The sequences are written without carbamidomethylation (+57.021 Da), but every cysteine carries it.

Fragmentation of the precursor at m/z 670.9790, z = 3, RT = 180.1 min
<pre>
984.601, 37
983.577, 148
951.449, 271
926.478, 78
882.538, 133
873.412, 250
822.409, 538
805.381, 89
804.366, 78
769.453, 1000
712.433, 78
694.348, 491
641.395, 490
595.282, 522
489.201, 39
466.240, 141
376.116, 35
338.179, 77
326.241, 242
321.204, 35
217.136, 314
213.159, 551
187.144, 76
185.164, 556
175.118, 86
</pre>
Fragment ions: 175.118 -> y1 | 338.179 -> y2 | 466.240 -> y3 | 595.282 -> y4 | 694.348 -> y5 | 822.409 -> y6 | 951.449 -> y7 | 489.201 -> b4 | 804.366 -> b7 | 805.381 -> y6-NH3 | 217.136 -> a2 | 376.116 -> internal DEM
Peptide: MLDEMLAANAEQVEQYR
Probability: 99%
Modifications: none; Molecular formula: C84H135N23O30S2; Calculated monoisotopic mass: 2009.9187 Da; Intensity explained: 42%; Backbone bonds with an ion: 9 of 16; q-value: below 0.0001; Source protein: Aspartyl/glutamyl-tRNA(Asn/Gln) amidotransferase subunit B (gatB, Q88PC0); Neutral mass: 2009.915 Da

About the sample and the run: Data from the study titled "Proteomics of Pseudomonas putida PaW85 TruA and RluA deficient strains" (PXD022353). The sample derives from Pseudomonas putida KT2440. Sample details: strain: PaW85 (KT2440 isogenic); material: whole cells; genotype: wild type; medium: M9 glucose + casamino acids; time: mid-log phase. The proteins underwent trypsin digestion. The measurements were made on LTQ Orbitrap XL.